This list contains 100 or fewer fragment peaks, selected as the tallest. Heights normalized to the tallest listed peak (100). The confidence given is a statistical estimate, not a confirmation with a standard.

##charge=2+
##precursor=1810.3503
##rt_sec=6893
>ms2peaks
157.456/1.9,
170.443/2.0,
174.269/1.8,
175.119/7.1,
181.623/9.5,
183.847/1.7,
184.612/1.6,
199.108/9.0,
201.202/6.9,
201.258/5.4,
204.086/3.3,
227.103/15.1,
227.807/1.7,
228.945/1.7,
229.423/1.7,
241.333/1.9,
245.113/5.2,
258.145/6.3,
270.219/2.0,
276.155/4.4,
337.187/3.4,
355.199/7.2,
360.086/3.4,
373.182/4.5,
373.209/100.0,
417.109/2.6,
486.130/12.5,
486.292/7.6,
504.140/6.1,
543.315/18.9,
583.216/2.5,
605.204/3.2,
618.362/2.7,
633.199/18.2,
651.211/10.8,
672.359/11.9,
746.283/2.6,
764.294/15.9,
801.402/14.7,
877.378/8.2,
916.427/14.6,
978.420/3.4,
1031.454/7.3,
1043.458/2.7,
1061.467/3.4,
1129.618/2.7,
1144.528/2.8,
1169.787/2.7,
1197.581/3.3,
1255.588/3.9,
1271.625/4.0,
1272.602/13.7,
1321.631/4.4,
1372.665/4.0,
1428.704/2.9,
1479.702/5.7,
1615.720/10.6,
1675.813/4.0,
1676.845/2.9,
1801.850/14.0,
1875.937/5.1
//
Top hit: C(+39.99)SEGSFLLTTFPRPVTVEPMDQLDDEEGLPEK, favoured
Neutral mass: 3618.686 Da
Peaks accounted for:
int EP-CO: 199.11
int EP: 227.10
y2-H2O: 258.15
y2: 276.16
y3-H2O: 355.20
b3: 360.09
y3: 373.21
b4: 417.11
b5-H2O: 486.13
y4: 486.29
b5: 504.14
y5: 543.32
b6-H2O: 633.20
b6: 651.21
y6: 672.36
b7-H2O: 746.28
b7: 764.29
y7: 801.40
b8: 877.38
y8: 916.43
b9: 978.42
y9: 1031.45
b10-H2O: 1061.47
y10: 1144.53
y21^2+: 1197.58
y11: 1272.60
y23^2+: 1321.63
y25^2+: 1428.70
b13: 1479.70
y14: 1615.72
b15: 1675.81
p-NH3^2+: 1801.85
b17: 1875.94

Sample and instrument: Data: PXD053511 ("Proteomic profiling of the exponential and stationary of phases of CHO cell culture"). Sample source (organism): Cricetulus griseus. Experimental condition: strain: CHO-K1GS (non-antibody producing); material: cell pellet; medium: CD FortiCHO with 4 mM L-glutamine; treatment: cycloheximide before harvest; dose: 100 µg/ml for 5 min; time: 96 h (exponential phase). The digest was prepared with trypsin. Peptides were fragmented with HCD and the spectra were recorded on Orbitrap Eclipse.